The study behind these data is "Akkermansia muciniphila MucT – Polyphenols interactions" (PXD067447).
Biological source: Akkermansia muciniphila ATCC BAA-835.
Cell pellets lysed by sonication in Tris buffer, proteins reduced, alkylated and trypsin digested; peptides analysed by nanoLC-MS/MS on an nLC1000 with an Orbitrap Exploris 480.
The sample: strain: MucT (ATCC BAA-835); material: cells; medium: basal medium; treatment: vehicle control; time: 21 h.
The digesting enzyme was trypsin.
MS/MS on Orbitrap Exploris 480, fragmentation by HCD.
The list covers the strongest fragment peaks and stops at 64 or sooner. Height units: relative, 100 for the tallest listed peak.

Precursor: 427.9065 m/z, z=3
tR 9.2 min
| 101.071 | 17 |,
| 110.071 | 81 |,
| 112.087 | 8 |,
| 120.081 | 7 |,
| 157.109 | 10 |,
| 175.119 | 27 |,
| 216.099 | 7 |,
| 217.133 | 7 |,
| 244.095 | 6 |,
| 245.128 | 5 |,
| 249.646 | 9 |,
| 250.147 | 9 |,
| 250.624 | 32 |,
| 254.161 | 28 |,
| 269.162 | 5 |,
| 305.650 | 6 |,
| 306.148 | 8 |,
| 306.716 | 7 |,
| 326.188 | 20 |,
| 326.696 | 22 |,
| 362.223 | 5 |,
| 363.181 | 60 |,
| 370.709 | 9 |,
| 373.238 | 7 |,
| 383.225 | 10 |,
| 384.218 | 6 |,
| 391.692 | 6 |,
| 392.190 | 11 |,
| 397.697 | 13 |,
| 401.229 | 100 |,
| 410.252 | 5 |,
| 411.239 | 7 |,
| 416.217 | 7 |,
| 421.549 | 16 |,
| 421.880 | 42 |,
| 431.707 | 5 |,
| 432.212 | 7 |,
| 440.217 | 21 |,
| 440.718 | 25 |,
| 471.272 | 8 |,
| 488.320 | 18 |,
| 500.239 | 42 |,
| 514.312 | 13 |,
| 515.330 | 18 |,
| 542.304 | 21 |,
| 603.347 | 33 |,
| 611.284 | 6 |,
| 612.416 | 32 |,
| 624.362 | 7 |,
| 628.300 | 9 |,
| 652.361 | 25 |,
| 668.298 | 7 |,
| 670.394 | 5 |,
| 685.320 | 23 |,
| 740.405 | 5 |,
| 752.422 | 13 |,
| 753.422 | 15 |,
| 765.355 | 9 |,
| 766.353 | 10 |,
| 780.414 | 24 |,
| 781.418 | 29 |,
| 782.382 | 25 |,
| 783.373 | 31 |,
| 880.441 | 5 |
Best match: VRSQAHDSILR
Match probability: 99%
Competing matches: none close
PTMs: none; Precursor error: +2.1 ppm; Cleavages seen: 5 of 10; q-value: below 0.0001; Organism: Akkermansia muciniphila; Observed mass: 1280.698 Da
Peak identities: 110.07 [imm H], 603.35 [y5], 175.12 [y1], 542.30 [b5], 326.19 [b3-NH3], 488.32 [y4], 101.07 [imm Q], 514.31 [a5], 397.70 [b7^2+], 157.11 [y1-H2O], 370.71 [y6^2+], 112.09 [imm R-NH3], 471.27 [b4], 432.21 [b8-H2O^2+], 740.41 [y6]
Probably co-isolated: RPFPPGQHGMR, 3+, precursor 427.22. Ions: 254.16 [b2], 363.18 [y3], 401.23 [b3], 500.24 [y4], 628.30 [y5], 652.36 [b6], 685.32 [y6], 780.41 [b7]